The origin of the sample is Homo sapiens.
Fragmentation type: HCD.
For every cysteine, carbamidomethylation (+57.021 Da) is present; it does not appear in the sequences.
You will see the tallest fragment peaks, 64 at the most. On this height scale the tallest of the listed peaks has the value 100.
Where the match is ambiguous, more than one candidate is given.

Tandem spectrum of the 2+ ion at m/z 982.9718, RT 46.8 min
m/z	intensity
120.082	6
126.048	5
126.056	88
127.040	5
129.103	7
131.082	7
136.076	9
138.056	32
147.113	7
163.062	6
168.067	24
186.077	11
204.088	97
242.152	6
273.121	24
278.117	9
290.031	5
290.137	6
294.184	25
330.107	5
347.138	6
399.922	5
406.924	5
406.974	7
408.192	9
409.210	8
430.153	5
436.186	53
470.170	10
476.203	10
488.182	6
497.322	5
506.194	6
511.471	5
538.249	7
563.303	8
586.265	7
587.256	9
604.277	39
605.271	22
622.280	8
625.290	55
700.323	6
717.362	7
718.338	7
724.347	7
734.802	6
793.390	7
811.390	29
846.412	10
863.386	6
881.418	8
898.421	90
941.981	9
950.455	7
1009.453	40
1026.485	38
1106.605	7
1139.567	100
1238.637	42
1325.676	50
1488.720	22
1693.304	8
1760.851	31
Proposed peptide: GFSANYSVLQSSVSEDFK, probability 99%
Theoretical neutral mass: 1963.9163 Da
Error: +6.5 ppm
Matched intensity: 55%
Protein match: Neuropilin-1 (NRP1, O14786)
Protein positions: 257-274
Residues the ladder does not order: G1-F2, S3-N5
Marked peaks: 147.11: y1, 294.18: y2, 409.21: y3, 538.25: y4, 625.29: y5, 724.35: y6, 811.39: y7, 898.42: y8, 1026.49: y9, 1139.57: y10, 1238.64: y11, 1325.68: y12, 1488.72: y13, 1760.85: y16, 129.10: y1-H2O, 793.39: y7-H2O, 1009.45: y9-NH3, 242.15: int LQ, 273.12: int SAN, 278.12: int NY, 436.19: int SANY, 120.08: immonium F, 136.08: immonium Y